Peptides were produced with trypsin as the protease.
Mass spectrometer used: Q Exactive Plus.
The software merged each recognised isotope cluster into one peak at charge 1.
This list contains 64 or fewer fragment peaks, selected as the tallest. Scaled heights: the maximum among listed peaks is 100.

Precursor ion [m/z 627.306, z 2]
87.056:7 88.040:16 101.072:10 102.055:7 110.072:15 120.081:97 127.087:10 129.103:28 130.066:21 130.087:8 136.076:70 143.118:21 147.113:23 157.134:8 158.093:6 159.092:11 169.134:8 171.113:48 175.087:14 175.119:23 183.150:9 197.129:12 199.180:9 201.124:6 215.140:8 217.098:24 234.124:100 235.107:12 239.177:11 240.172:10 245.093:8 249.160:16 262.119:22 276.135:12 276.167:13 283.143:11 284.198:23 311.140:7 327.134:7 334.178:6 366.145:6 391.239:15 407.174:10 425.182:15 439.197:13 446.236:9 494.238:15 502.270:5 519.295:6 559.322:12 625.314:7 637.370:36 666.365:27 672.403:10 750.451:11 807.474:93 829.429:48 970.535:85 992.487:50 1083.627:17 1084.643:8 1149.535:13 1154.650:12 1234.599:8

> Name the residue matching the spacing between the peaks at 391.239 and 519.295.
Observed 128.056, residue mass 128.059, matched to glutamine (Q).

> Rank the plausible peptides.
{"NFYYFQMLK": "99%"}

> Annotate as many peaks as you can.
87.06 = a1, 101.07 = Q immonium, 120.08 = F immonium, 129.10 = y1-H2O, 130.09 = y1-NH3, 136.08 = Y immonium, 147.11 = y1, 234.12 = a2, 245.09 = b2-NH3, 262.12 = b2, 391.24 = y3, 407.17 = b3-H2O, 425.18 = b3, 439.20 = YFQ internal, 502.27 = y4-NH3, 519.30 = y4, 666.37 = y5, 829.43 = y6, 992.49 = y7

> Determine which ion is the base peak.
The peak at m/z 234.124 belongs to a2, i.e. the first 2 residues (NF), charge 1+, minus CO.

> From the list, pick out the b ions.
b2 and b3.

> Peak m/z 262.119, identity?
m/z 262.119 is labelled b2, which refers to the first 2 residues (NF), charge 1+.